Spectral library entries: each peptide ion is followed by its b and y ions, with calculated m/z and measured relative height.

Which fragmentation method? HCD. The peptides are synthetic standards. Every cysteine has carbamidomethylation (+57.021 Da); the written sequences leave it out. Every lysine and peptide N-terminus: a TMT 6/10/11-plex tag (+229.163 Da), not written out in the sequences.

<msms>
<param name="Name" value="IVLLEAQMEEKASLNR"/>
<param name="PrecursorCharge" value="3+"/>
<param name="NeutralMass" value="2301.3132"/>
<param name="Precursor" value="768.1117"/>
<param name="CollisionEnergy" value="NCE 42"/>
<ions>
<p MZ="175.119" abundance="410" assignment="y1"/>
<p MZ="289.162" abundance="60" assignment="y2"/>
<p MZ="343.254" abundance="1000" assignment="b1"/>
<p MZ="402.246" abundance="40" assignment="y3"/>
<p MZ="442.323" abundance="620" assignment="b2"/>
<p MZ="459.290" abundance="110" assignment="y6++"/>
<p MZ="489.278" abundance="110" assignment="y4"/>
<p MZ="523.811" abundance="80" assignment="y7++"/>
<p MZ="555.407" abundance="680" assignment="b3"/>
<p MZ="560.315" abundance="130" assignment="y5"/>
<p MZ="588.333" abundance="80" assignment="y8++"/>
<p MZ="653.853" abundance="30" assignment="y9++"/>
<p MZ="668.491" abundance="300" assignment="b4"/>
<p MZ="717.882" abundance="30" assignment="y10++"/>
<p MZ="753.401" abundance="90" assignment="y11++"/>
<p MZ="797.533" abundance="300" assignment="b5"/>
<p MZ="817.922" abundance="50" assignment="y12++"/>
<p MZ="868.570" abundance="120" assignment="b6"/>
<p MZ="874.464" abundance="40" assignment="y13++"/>
<p MZ="917.573" abundance="70" assignment="y6"/>
<p MZ="931.006" abundance="50" assignment="y14++"/>
<p MZ="980.540" abundance="70" assignment="y15++"/>
<p MZ="996.629" abundance="50" assignment="b7"/>
<p MZ="1046.616" abundance="50" assignment="y7"/>
<p MZ="1064.608" abundance="40" assignment="b15++"/>
<p MZ="1175.658" abundance="30" assignment="y8"/>
<p MZ="1306.699" abundance="50" assignment="y9"/>
<p MZ="1505.794" abundance="40" assignment="y11"/>
</ions>
</msms>

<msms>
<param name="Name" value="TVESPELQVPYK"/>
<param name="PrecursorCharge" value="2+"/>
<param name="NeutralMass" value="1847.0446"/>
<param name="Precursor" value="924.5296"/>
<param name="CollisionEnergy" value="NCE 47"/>
<ions>
<p MZ="331.218" abundance="1000" assignment="b1"/>
<p MZ="376.276" abundance="540" assignment="y1"/>
<p MZ="430.286" abundance="520" assignment="b2"/>
<p MZ="539.339" abundance="180" assignment="y2"/>
<p MZ="559.329" abundance="750" assignment="b3"/>
<p MZ="636.392" abundance="530" assignment="y3"/>
<p MZ="645.369" abundance="20" assignment="y9++"/>
<p MZ="646.361" abundance="450" assignment="b4"/>
<p MZ="735.460" abundance="50" assignment="y4"/>
<p MZ="743.414" abundance="30" assignment="b5"/>
<p MZ="872.456" abundance="400" assignment="b6"/>
<p MZ="985.540" abundance="90" assignment="b7"/>
<p MZ="1113.599" abundance="40" assignment="b8"/>
</ions>
</msms>

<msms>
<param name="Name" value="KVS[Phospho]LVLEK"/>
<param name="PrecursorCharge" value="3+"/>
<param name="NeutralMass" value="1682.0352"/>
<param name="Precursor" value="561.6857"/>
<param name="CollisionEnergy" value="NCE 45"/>
<ions>
<p MZ="294.218" abundance="700" assignment="b1++"/>
<p MZ="309.705" abundance="20" assignment="y3++"/>
<p MZ="343.752" abundance="310" assignment="b2++"/>
<p MZ="376.276" abundance="1000" assignment="y1"/>
<p MZ="427.251" abundance="10" assignment="b3++"/>
<p MZ="505.318" abundance="730" assignment="y2"/>
<p MZ="533.327" abundance="70" assignment="b5++"/>
<p MZ="587.428" abundance="210" assignment="b1"/>
<p MZ="618.402" abundance="810" assignment="y3"/>
<p MZ="686.497" abundance="90" assignment="b2"/>
<p MZ="717.471" abundance="260" assignment="y4"/>
<p MZ="830.555" abundance="100" assignment="y5"/>
</ions>
</msms>

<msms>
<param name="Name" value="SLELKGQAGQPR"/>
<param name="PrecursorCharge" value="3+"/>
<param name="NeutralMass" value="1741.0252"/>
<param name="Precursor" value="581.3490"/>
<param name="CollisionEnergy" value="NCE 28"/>
<ions>
<p MZ="175.119" abundance="227" assignment="y1"/>
<p MZ="272.172" abundance="307" assignment="y2"/>
<p MZ="317.202" abundance="200" assignment="b1"/>
<p MZ="430.286" abundance="133" assignment="b2"/>
<p MZ="457.252" abundance="80" assignment="y4"/>
<p MZ="515.339" abundance="573" assignment="b5++"/>
<p MZ="528.289" abundance="173" assignment="y5"/>
<p MZ="535.817" abundance="160" assignment="y8++"/>
<p MZ="543.850" abundance="240" assignment="b6++"/>
<p MZ="559.329" abundance="640" assignment="b3"/>
<p MZ="592.359" abundance="1000" assignment="y9++"/>
<p MZ="607.879" abundance="667" assignment="b7++"/>
<p MZ="643.398" abundance="360" assignment="b8++"/>
<p MZ="656.347" abundance="67" assignment="y6"/>
<p MZ="656.880" abundance="147" assignment="y10++"/>
<p MZ="671.908" abundance="240" assignment="b9++"/>
<p MZ="672.413" abundance="480" assignment="b4"/>
<p MZ="713.422" abundance="307" assignment="y11++"/>
<p MZ="735.938" abundance="1000" assignment="b10++"/>
<p MZ="784.464" abundance="227" assignment="b11++"/>
</ions>
</msms>